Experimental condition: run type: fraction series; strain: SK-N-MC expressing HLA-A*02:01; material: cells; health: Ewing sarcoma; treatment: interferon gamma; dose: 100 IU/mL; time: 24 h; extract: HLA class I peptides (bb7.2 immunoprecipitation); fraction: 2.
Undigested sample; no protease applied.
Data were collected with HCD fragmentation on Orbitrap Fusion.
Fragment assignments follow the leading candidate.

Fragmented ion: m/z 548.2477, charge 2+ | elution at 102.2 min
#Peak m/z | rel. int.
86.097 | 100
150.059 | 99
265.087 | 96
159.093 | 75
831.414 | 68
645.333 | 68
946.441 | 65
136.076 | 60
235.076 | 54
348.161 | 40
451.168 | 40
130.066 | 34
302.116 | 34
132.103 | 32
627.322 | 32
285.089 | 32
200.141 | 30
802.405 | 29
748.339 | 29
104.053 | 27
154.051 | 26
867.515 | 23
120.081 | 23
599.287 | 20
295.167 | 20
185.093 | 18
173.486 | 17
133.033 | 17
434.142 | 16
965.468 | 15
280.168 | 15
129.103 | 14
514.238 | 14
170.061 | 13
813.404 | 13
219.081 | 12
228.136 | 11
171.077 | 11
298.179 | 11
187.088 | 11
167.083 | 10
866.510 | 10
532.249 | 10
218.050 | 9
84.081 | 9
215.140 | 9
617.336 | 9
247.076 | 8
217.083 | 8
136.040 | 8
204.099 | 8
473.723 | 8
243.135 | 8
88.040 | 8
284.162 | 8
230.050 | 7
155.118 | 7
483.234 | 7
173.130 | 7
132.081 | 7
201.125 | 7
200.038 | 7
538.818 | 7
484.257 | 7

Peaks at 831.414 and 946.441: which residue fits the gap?
Taking the difference yields 115.027, in agreement with aspartate (D), residue mass 115.027.

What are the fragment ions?
150.06  y1 +M
265.09  y2 +D
451.17  y3 +W
748.34  y6 +PSI
235.08  b2 +SM(+15.99)
348.16  b3 +L
532.25  b5 +PS
645.33  b6 +I
831.41  b7 +W
946.44  b8 +D
247.08  y2-H2O
171.08  b2-CH4SO
284.16  b3-CH4SO
514.24  b5-H2O
627.32  b6-H2O
813.40  b7-H2O
617.34  a6
167.08  PS-H2O internal
173.13  SI-CO internal
185.09  PS internal
201.13  SI internal
280.17  LPS-H2O internal
298.18  LPS internal
302.12  WD internal
484.26  PSIW internal
599.29  PSIWD internal
86.10  L/I immonium
88.04  D immonium
104.05  M immonium
159.09  W immonium

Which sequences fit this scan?
1) SM(+15.99)LPSIWDM | 99%